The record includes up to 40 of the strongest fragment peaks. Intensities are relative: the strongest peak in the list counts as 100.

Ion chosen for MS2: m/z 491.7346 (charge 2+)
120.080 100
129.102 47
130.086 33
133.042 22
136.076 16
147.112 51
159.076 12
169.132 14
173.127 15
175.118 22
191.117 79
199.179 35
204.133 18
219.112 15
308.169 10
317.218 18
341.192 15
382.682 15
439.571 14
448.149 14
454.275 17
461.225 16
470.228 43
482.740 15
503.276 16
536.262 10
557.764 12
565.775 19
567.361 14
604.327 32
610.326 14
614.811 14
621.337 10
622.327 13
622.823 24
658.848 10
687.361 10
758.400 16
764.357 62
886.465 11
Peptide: AFC[Carbamidomethyl]TGELGK (almost certain, 99%)
Modified residues: carbamidomethylation on C3 | Error: -4.4 ppm | Intensity explained: 56% | Bond coverage: 6 of 8 | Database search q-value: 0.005 | Source protein: Peptidyl-prolyl cis-trans isomerase 8 (cyn-8, P52016) | Location: 43-51 | Neutral mass: 981.455 Da | Residues whose order the peaks leave open: A1-F2, G5-E6
Peaks accounted for:
120.080 100 immonium F
129.102 47 y1-H2O
130.086 33 y1-NH3
133.042 22 immonium C(cam)
136.076 16 ?
147.112 51 y1
159.076 12 internal-TG
169.132 14 ?
173.127 15 ?
175.118 22 ?
191.117 79 a2
199.179 35 ?
204.133 18 y2
219.112 15 b2
308.169 10 ?
317.218 18 y3
341.192 15 ?
382.682 15 y7^2+
439.571 14 ?
448.149 14 internal-C[Carbamidomethyl]TGE
454.275 17 ?
461.225 16 ?
470.228 43 ?
482.740 15 ?
503.276 16 y5
536.262 10 ?
557.764 12 ?
565.775 19 ?
567.361 14 ?
604.327 32 y6
610.326 14 ?
614.811 14 ?
621.337 10 ?
622.327 13 ?
622.823 24 ?
658.848 10 ?
687.361 10 ?
758.400 16 ?
764.357 62 y7
886.465 11 ?

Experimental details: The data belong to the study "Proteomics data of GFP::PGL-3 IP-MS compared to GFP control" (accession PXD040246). Sample from Caenorhabditis elegans. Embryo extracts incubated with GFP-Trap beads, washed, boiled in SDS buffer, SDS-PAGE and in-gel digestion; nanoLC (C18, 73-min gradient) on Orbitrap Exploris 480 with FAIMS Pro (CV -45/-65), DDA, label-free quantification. Experimental condition: material: embryos; treatment: heat stress (26 °C); extract: GFP-Trap immunoprecipitation. The enzyme used for digestion was trypsin. Acquired on Orbitrap Exploris 480 with HCD.